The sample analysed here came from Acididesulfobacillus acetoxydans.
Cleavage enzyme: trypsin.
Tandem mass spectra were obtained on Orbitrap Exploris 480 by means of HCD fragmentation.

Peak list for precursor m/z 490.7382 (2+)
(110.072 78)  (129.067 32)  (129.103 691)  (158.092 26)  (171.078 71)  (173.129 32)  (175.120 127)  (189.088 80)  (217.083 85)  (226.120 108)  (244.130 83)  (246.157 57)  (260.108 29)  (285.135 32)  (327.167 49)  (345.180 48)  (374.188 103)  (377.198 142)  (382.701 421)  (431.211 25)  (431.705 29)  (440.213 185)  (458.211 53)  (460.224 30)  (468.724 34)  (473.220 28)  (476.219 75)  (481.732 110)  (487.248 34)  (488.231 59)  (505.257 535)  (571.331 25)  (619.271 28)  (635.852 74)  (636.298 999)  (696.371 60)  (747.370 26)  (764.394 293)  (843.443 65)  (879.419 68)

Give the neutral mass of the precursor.
979.462 Da, obtained as 2 × (m/z − 1.00728).

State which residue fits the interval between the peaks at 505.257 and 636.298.
That is a gap of 131.041, so it matches methionine (M) (residue mass 131.040).

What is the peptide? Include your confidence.
TDKMQMAR [0.99]

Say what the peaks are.
175.120: y1; 246.157: y2; 377.198: y3; 505.257: y4; 636.298: y5; 764.394: y6; 382.701: y6^2+; 879.419: y7; 440.213: y7^2+; 217.083: b2; 345.180: b3; 476.219: b4; 158.092: y1-NH3; 487.248: y4-H2O; 488.231: y4-NH3; 619.271: y5-NH3; 747.370: y6-NH3; 374.188: y6-NH3^2+; 431.211: y7-H2O^2+; 431.705: y7-NH3^2+; 327.167: b3-H2O; 458.211: b4-H2O; 189.088: a2; 481.732: prec-H2O^2+; 244.130: internal-DK; 260.108: internal-MQ

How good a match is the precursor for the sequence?
The error is +4.0 ppm, given a calculated m/z of 490.7362.